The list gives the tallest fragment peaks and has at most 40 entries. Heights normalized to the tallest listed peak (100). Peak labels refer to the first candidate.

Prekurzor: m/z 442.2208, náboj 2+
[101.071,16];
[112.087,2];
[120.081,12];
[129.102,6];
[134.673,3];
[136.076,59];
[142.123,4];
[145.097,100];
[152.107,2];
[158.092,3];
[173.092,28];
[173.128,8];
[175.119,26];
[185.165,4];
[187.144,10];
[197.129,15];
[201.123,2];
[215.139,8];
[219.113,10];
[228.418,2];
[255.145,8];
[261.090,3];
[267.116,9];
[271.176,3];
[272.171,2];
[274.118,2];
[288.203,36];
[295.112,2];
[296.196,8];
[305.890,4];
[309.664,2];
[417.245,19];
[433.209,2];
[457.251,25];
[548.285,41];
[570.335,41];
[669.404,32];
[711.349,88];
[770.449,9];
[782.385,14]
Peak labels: y1 175.119; y2 288.203; y3 417.245; y4 548.285; y5 711.349; y6 782.385; b2 173.092; y1-NH3 158.092; y2-NH3 271.176; a2 145.097; int. ME 261.090; int. YM-CO 267.116; int. YM 295.112; imm(R-NH3) 112.087; imm(Y) 136.076
Call: TAYMELR
How sure: 0.99
Chemical formula: C38H62N10O12S; Matched intensity: 64%; Cleavages seen: 6 of 6; Source protein: Immunoglobulin heavy variable 1-18 (IGHV1-18, A0A0C4DH31); Protein's organism: Homo sapiens; Measured neutral mass: 882.427 Da; Peptide ends: one end was not made by the enzyme; Stretches of unproven order: none

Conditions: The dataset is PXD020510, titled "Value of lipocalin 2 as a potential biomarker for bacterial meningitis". Species: Homo sapiens. Sample conditions: material: cerebrospinal fluid. The protease here was trypsin. MS instrument: Q Exactive HF.